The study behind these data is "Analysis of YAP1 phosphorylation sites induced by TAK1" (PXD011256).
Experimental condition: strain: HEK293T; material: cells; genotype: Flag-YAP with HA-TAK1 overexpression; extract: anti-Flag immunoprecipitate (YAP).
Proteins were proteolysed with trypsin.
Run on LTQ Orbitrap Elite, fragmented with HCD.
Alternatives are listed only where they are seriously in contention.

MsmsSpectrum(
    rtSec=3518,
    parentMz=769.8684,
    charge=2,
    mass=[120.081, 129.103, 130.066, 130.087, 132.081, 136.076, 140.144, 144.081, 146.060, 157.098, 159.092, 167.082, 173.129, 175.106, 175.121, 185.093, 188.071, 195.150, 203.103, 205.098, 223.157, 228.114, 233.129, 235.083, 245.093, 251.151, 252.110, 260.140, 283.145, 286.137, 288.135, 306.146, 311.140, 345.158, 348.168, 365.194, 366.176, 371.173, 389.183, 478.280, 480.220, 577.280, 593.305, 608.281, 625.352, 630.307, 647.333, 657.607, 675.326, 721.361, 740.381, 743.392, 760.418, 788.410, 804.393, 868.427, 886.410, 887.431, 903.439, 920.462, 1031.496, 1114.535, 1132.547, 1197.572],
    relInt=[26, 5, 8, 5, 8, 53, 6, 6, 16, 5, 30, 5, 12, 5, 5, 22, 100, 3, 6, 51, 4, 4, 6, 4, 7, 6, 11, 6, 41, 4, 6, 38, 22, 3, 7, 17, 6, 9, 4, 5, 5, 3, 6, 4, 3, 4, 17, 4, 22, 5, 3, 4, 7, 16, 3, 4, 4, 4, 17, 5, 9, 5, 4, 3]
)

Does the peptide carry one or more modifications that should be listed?
No reportable modification.

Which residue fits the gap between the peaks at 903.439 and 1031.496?
The step is 128.057; glutamine (Q) has residue mass 128.059 and matches it.

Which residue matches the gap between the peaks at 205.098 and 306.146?
It works out to 101.048, which fits threonine (T) (residue mass 101.048).

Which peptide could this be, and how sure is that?
* YFLNHIDQTTTW 99%

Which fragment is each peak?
{"y1": 205.10, "y2": 306.15, "b2": 311.14, "b5": 675.33, "b6": 788.41, "b7": 903.44, "b8": 1031.50, "b9": 1132.55, "y2-H2O": 288.14, "y3-H2O": 389.18, "b7-NH3": 886.41, "b9-H2O": 1114.54, "a2": 283.15, "a5": 647.33, "a6": 760.42, "internal TT-CO": 175.11, "internal TT-H2O": 185.09, "internal TT": 203.10, "internal HI-CO": 223.16, "internal HI": 251.15, "internal NH": 252.11, "internal LNH": 365.19, "internal HID": 366.18, "internal LNHI": 478.28, "internal NHID": 480.22, "immonium F": 120.08, "immonium Y": 136.08, "immonium W": 159.09}

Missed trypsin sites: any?
None present.

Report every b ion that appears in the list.
b2, b5, b6, b7, b8 and b9.